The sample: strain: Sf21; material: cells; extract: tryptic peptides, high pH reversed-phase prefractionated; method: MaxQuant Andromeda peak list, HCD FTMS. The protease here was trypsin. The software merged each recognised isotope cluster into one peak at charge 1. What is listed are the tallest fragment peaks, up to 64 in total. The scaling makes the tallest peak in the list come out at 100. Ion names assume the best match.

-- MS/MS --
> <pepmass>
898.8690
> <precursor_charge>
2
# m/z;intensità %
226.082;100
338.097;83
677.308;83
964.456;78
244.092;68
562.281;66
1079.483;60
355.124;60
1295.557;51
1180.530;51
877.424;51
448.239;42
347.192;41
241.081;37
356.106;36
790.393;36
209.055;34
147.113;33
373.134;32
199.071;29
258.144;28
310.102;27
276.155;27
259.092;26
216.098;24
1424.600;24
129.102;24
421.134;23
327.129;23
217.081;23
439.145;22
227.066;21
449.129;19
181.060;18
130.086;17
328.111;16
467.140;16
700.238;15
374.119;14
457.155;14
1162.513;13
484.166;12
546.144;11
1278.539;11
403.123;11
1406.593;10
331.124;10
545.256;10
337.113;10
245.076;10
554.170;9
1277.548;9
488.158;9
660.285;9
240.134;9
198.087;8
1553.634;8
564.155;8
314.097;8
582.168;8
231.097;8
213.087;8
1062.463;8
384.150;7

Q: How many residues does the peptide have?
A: 16 residues.

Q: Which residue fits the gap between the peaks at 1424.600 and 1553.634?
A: That is a gap of 129.034, so it matches glutamate (E) (residue mass 129.043).

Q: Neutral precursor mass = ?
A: The m/z less the proton mass (1.00728), all multiplied by 2, is 1795.723 Da.

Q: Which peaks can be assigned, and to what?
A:
147.113  y1 +K
276.155  y2 +E
347.192  y3 +A
448.239  y4 +T
562.281  y5 +N
677.308  y6 +D
790.393  y7 +I
877.424  y8 +S
964.456  y9 +S
1079.483  y10 +D
1180.530  y11 +T
1295.557  y12 +D
1424.600  y13 +E
1553.634  y14 +E
244.092  b2 +EN
373.134  b3 +E
129.102  y1-H2O
130.086  y1-NH3
258.144  y2-H2O
545.256  y5-NH3
660.285  y6-NH3
1062.463  y10-NH3
1162.513  y11-H2O
1277.548  y12-H2O
1278.539  y12-NH3
1406.593  y13-H2O
226.082  b2-H2O
227.066  b2-NH3
355.124  b3-H2O
356.106  b3-NH3
484.166  b4-H2O
700.238  b6-H2O
216.098  a2
199.071  internal DT-H2O
217.081  internal DT
231.097  internal EE-CO
241.081  internal EE-H2O
245.076  internal ED
259.092  internal EE
331.124  internal DNT
374.119  internal EED
488.158  internal NEED

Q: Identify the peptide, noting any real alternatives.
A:
1) ENEEDTDSSIDNTAEK - 99%

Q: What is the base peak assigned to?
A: m/z 226.082 is assigned as b2-H2O, that is, the first 2 residues (EN), charge 1+ after loss of water.